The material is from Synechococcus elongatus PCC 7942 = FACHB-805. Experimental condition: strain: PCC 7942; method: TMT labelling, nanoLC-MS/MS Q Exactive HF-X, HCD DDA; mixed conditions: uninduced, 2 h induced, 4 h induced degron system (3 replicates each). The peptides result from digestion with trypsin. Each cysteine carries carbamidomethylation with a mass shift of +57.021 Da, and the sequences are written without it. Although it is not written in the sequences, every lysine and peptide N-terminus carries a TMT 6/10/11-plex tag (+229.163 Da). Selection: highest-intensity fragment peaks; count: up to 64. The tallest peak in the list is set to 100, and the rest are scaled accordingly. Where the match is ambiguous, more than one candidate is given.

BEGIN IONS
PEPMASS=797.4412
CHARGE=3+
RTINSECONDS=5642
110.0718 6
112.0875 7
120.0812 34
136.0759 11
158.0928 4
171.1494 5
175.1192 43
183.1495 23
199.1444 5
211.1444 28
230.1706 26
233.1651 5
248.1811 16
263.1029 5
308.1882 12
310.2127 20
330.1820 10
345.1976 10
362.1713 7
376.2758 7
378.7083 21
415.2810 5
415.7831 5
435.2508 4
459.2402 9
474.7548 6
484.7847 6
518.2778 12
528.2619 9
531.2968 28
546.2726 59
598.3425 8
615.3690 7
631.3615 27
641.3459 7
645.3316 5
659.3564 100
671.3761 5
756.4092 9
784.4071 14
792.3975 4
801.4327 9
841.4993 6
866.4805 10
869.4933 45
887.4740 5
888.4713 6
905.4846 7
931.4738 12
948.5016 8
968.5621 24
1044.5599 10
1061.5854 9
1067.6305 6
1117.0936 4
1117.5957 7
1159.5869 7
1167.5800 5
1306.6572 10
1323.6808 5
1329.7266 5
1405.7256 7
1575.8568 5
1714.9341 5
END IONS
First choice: DNSIPIVVFDLFGEGNIRR (confidence 0.99)
Mods: only the fixed ones
Precursor error: +2.5 ppm
Intensity explained: 83%
Cleavages seen: 13 of 18
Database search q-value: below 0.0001
Taxon: Synechococcus elongatus
Peak labels:
  659.36 b4
  546.27 b3
  869.49 b6
  175.12 y1
  120.08 imm(F)
  531.30 y9^2
  211.14 internal IP
  631.36 a4
  230.17 cleaved tag
  968.56 b7
  183.15 internal IP-28
  310.21 internal PIV
  784.41 y7-17
  931.47 y8-17
  308.19 y5^2
  518.28 a3
  345.20 b1
  1044.56 y9-17
  866.48 y15^2
  1306.66 y11-17
  1061.59 y9
  801.43 y7
  528.26 b3-18
  459.24 b2
  756.41 b5
  598.34 y5-17
  948.50 y8
  362.17 internal VFD
  1159.59 y10-17
  615.37 y5
  1405.73 y12-17
  641.35 b4-18
  112.09 imm(R-17)
  1067.63 b8
  474.75 y8^2
  841.50 a6
  171.15 internal VV-28
  263.10 internal FD
  1323.68 y11
  1329.73 b10
  1714.93 y15-17
  671.38 internal PIVVFD
  199.14 internal VV
  158.09 y1-17